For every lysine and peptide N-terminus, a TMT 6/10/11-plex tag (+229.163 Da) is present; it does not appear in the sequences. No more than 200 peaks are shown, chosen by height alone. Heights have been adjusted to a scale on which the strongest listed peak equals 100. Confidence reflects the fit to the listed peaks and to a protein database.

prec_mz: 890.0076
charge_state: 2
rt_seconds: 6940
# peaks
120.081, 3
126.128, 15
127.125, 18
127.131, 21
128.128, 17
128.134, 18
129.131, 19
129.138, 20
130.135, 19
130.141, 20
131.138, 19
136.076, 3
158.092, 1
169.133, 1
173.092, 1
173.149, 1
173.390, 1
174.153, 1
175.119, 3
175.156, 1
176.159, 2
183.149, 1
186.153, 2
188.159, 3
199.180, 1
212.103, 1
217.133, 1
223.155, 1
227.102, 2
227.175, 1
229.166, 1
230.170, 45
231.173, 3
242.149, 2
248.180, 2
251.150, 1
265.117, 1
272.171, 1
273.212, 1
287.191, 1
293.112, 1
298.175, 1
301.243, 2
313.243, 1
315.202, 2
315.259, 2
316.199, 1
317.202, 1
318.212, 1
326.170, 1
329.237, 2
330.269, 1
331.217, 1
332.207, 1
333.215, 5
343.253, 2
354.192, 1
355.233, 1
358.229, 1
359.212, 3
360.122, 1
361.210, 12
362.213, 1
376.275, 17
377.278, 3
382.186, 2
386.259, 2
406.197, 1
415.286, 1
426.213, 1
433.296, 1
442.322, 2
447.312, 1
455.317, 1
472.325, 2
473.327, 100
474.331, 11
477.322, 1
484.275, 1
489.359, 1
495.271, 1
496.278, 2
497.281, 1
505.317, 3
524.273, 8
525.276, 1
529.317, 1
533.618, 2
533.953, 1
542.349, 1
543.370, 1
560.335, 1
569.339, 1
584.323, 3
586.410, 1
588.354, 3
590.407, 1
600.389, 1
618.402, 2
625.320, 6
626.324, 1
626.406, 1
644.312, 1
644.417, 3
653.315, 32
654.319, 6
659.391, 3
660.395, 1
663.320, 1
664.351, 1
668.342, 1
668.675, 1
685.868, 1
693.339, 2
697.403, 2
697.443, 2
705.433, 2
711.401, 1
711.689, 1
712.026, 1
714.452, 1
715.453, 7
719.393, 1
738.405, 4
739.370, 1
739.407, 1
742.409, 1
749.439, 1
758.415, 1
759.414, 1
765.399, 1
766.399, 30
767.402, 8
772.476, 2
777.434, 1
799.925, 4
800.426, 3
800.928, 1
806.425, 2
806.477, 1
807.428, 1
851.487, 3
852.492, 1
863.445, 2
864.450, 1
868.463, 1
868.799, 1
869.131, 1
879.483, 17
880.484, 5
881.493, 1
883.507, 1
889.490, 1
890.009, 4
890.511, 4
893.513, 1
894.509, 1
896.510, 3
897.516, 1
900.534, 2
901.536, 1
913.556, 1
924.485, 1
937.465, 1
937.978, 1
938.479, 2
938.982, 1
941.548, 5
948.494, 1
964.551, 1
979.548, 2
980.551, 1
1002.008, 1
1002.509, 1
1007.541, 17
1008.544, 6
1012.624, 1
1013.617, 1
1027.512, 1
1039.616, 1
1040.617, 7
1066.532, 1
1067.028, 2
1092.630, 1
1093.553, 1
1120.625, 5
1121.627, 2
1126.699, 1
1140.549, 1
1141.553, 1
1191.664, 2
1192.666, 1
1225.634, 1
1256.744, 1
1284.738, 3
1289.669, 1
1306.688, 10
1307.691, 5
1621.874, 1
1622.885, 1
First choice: MYELIQIADPK (secure)
Monoisotopic mass: 1778.0054 Da
Explained intensity: 77%
From protein: GM14349p (anon-WO0153538.36, Q9VAC1)
Taxon: Drosophila melanogaster
Neutral mass: 1778.001 Da
Fragment ions:
- y2, 473.327
- tag ion, 230.170
- b3, 653.315
- b4, 766.399
- reporter ion, 127.131
- reporter ion, 129.138
- reporter ion, 130.141
- reporter ion, 131.138
- reporter ion, 130.135
- reporter ion, 129.131
- reporter ion, 127.125
- reporter ion, 128.134
- reporter ion, 128.128
- b5, 879.483
- b6, 1007.541
- y1, 376.275
- reporter ion, 126.128
- b1, 361.210
- y2 isotope, 474.331
- b9, 1306.688
- b2, 524.273
- b4 isotope, 767.402
- a3, 625.320
- b6 isotope, 1008.544
- b3 isotope, 654.319
- b9 isotope, 1307.691
- a1, 333.215
- b5 isotope, 880.484
- b7, 1120.625
- a4, 738.405
- precursor++ isotope, 890.511
- precursor++, 890.009
- y4, 659.391
- y3, 588.354
- immonium Y, 136.076
- a5, 851.487
- tag ion isotope, 231.173
- y1 isotope, 377.278
- a2, 496.278
- b7 isotope, 1121.627
- a6, 979.548
- y6, 900.534
- int IQ, 242.149
- b8, 1191.664
- y5, 772.476
- y7, 1013.617
- a4 isotope, 739.407
- int YE, 293.112
- b8 isotope, 1192.666
- a3 isotope, 626.324
- y6 isotope, 901.536
- int LI-CO, 199.180
- int LIQ, 355.233
- y6-NH3, 883.507
- b1 isotope, 362.213
- b2 isotope, 525.276
- a5 isotope, 852.492
- y4 isotope, 660.395
- y2-H2O, 455.317
- int YEL, 406.197
- a7, 1092.630
- a6 isotope, 980.551
- a2 isotope, 497.281
- int LI, 227.175
- y8, 1126.699
- int YE-CO, 265.117
- b5 2nd isotope, 881.493
- int ELIQ, 484.275
- b9-NH3, 1289.669

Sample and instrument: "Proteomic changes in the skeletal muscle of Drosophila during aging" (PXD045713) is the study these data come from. Origin (species): Drosophila melanogaster. Conditions of this sample: run type: fraction series; strain: w1118; material: thorax (skeletal muscle), male; mixed conditions: age 1 week and 8 weeks; fraction: 1. The enzyme used for digestion was trypsin. Setup: Orbitrap Fusion, HCD.